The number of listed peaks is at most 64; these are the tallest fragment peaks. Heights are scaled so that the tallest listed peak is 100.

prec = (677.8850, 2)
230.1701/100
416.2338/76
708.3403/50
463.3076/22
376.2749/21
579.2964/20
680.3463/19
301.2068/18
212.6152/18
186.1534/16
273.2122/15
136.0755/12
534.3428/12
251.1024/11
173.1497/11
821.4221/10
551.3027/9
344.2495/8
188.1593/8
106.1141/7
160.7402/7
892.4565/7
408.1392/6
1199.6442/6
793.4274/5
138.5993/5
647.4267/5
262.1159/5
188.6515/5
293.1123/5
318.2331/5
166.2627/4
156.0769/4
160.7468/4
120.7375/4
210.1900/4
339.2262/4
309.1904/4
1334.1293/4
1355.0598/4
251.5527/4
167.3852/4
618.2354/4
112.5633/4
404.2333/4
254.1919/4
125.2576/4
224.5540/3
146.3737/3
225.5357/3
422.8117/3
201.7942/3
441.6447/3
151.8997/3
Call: (+229.16)-ADYEIASK(+229.16)
Est. probability: 99%
PTMs: a TMT 6/10/11-plex tag on the N-terminus and a TMT 6/10/11-plex tag on K8; Bond coverage: 7 of 7; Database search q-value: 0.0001
Ion assignments: 136.0755 [immonium Y]; 230.1701 [whole tag]; 273.2122 [a1+]; 293.1123 [int(YE)]; 301.2068 [b1+]; 376.2749 [y1+]; 408.1392 [int(DYE)]; 416.2338 [b2+]; 463.3076 [y2+]; 534.3428 [y3+]; 551.3027 [a3+]; 579.2964 [b3+]; 647.4267 [y4+]; 680.3463 [a4+]; 708.3403 [b4+]; 793.4274 [a5+]; 821.4221 [b5+]; 892.4565 [b6+]

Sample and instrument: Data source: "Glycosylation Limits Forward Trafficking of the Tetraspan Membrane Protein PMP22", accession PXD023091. The specimen is from Homo sapiens. Sample details: strain: HEK293; material: cell lysate; treatment: anti-myc co-immunoprecipitation (PMP22 bait); extract: anti-myc immunoprecipitate; method: TMT 6-plex, MudPIT LC-MS/MS. The digesting enzyme was trypsin. Fragmentation was carried out by HCD.